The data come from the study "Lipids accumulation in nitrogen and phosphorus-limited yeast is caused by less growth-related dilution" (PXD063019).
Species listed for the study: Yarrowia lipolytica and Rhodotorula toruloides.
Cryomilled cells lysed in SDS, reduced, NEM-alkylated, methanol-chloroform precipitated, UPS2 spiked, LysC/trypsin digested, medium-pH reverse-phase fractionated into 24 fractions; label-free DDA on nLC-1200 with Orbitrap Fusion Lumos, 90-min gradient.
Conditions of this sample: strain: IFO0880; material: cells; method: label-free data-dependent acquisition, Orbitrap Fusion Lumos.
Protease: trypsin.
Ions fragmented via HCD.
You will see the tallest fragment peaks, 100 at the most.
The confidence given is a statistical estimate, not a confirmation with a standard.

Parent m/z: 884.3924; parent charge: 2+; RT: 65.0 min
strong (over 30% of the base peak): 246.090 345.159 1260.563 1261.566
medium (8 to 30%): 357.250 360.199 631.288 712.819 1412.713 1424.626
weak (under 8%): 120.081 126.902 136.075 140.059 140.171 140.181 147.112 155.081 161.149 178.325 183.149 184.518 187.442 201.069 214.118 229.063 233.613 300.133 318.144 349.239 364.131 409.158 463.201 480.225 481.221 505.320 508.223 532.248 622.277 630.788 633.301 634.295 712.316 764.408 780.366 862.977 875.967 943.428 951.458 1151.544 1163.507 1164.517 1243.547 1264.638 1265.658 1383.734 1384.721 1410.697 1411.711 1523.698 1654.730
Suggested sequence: MNVYPGYYFTGDGAGR, probability 99%
Chemical formula: C80H110N20O24S
Calculated mass: 1766.7723 Da
Bond coverage: 9 of 15
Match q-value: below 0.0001
Order taken from the database: M1-N2, G6-Y7, G11-D12, G13-R16
Identified fragments:
ion	m/z
imm F	120.081
imm Y	136.075
int(PG)	155.081
int(NV)	214.118
b2-17	229.063
b2	246.090
int(YPG)	318.144
b3	345.159
y4	360.199
a4	480.225
b4	508.223
y6	532.248
y12-17^2+	622.277
y12^2+	630.788
y7	633.301
y13^2+	712.316
y8	780.366
y9	943.428
y11	1163.507
y12-17	1243.547
y12	1260.563